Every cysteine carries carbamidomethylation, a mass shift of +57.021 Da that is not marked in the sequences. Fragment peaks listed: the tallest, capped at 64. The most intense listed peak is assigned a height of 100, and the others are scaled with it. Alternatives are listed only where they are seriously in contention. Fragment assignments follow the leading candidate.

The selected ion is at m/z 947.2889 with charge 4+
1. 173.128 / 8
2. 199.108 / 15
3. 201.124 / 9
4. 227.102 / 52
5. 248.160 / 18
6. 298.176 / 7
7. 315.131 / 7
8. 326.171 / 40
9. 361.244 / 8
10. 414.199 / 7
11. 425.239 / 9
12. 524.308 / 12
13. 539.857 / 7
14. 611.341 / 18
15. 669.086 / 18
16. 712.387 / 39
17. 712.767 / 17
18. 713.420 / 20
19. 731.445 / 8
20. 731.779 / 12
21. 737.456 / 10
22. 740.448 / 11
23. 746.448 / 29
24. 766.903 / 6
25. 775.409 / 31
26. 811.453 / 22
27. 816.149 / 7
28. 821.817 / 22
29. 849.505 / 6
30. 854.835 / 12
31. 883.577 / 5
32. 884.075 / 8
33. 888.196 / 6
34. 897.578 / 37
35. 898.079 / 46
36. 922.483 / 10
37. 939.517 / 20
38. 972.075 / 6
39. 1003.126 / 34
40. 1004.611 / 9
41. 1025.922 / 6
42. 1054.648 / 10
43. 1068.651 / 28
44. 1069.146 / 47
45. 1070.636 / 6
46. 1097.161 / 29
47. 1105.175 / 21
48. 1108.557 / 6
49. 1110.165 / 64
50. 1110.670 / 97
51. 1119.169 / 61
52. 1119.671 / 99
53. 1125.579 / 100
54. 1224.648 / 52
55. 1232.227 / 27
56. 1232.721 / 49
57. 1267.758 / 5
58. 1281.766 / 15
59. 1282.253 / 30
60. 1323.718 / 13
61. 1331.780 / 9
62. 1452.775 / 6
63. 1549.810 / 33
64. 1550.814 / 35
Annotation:
248.160: y2
361.244: y3
524.308: y4
611.341: y5
712.387: y6
811.453: y7
939.517: y8
1125.579: y10
1224.648: y11
1323.718: y12
1549.810: y14
775.409: y14++
201.124: b2
539.857: b10++
897.578: b16++
1003.126: b18++
669.086: b18+++
1068.651: b19++
712.767: b19+++
1119.169: b20++
746.448: b20+++
1232.227: b22++
821.817: b22+++
854.835: b23+++
922.483: y8-NH3
1108.557: y10-NH3
766.903: y14-NH3++
1110.165: b20-H2O++
173.128: a2
199.108: int(TP)
227.102: int(PE)
315.131: int(GEQ)
326.171: int(PEV)
414.199: int(VGEQ)
425.239: int(PEVV)
898.079: b16++ 13C
1069.146: b19++ 13C
1110.670: b20-H2O++ 13C
1119.671: b20++ 13C
1232.721: b22++ 13C
1550.814: y14 13C
First choice: TVIPRKVVGKFSIRLVPNMTPEVVGEQVTSYLTK 99%
Theoretical neutral mass: 3785.1277 Da
Precursor error: -0.3 ppm
Precursor neutral mass: 3785.126 Da
Order not fixed by the main ion series: T1-V2, I3-K10, F11-V16, P17-N18, P21-E22, G25-E26, T33-K34

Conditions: Sample species: Homo sapiens. Protease: trypsin. Fragmentation: HCD.